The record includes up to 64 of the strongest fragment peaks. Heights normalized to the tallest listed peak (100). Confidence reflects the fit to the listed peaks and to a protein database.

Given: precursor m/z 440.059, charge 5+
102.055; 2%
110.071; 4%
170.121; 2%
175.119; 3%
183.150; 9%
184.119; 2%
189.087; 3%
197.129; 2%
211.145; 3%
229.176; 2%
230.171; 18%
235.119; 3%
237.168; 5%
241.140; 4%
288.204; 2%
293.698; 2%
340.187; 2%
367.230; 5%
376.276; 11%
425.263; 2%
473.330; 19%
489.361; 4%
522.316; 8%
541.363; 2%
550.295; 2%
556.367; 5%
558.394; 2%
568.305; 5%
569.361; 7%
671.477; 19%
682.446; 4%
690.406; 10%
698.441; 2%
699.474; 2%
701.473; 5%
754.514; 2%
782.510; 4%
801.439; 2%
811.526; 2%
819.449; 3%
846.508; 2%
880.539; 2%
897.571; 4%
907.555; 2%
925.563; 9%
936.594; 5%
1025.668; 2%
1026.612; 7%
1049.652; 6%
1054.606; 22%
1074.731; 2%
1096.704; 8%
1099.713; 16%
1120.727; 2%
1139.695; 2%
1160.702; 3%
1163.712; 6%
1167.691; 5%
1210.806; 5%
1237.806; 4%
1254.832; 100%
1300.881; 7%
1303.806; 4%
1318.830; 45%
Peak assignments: 175.119 y1 +R, 288.204 y2 +L, 425.263 y3 +H, 522.316 y4 +P, 690.406 y6 +PA, 819.449 y7 +E, 367.230 b1 +[TMT6plex]-H, 184.119 b1^2, 241.140 b2^2 +N, 568.305 b3 +S, 925.563 b4 +K[TMT6plex], 1054.606 b5 +E, 1167.691 b6 +I, 801.439 y7-18, 550.295 b3-18, 907.555 b4-18, 897.571 a4, 1026.612 a5, 1139.695 a6, 102.055 immonium E, 110.071 immonium H, 230.171 whole tag
Shortlist:
1. [TMT6plex]-HNSK[TMT6plex]EIPIEPAPHLR | almost certain, 99%
Monoisotopic mass: 2195.2581 Da
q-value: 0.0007
From protein: E3 ubiquitin-protein ligase Midline-1 (MID1, O15344)
Protein positions: 588-602
Order not shown by the fragments: P7-I8, P10-A11

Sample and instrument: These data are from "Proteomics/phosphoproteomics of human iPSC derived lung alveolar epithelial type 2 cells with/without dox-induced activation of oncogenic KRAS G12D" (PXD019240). Sample origin: Homo sapiens. Sample details: strain: iPSC line with NKX2-1 GFP and SFTPC tdTomato reporters; material: iPSC-derived alveolar epithelial type 2 cells; genotype: doxycycline-inducible KRAS G12D in AAVS1; extract: whole proteome; tmt mix: doxycycline vs vehicle. Proteolytic enzyme: trypsin. For these measurements the instrument was Q Exactive HF-X. Peaks come from MaxQuant's processed lists, in which most multiply charged fragments are given as 1+.